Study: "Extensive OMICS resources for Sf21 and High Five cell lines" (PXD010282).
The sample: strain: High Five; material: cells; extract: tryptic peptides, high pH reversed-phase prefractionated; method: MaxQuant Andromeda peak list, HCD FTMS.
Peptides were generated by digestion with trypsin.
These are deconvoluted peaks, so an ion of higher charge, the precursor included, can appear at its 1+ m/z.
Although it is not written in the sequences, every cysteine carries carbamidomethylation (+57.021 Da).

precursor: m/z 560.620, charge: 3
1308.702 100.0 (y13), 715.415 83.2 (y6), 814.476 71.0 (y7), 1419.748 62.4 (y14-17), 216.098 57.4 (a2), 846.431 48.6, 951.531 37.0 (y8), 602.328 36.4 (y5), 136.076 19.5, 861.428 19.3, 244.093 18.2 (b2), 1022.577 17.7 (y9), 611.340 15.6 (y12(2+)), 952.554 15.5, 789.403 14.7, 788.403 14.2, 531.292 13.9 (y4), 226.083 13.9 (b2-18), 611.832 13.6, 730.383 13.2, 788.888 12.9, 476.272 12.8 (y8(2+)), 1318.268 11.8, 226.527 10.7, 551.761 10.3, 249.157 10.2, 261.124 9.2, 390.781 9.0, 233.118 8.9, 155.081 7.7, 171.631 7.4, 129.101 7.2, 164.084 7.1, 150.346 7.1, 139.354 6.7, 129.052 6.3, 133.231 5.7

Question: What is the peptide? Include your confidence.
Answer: NEQSGAAAHVLAENIR
Match confidence: confident, 99%
Next best: -

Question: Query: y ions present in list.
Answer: y4, y5, y6, y7, y8, y9, y12 and y13.

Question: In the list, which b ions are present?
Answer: b2.

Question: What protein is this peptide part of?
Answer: DNA-directed RNA polymerase subunit (LOC118270285, A0A2H1W8D6, Spodoptera frugiperda), residues 283 to 298; it is shared, with other genes numbering 1.

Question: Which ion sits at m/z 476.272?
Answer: The peak at m/z 476.272 belongs to y8(2+), i.e. the last 8 residues (HVLAENIR), charge 2+.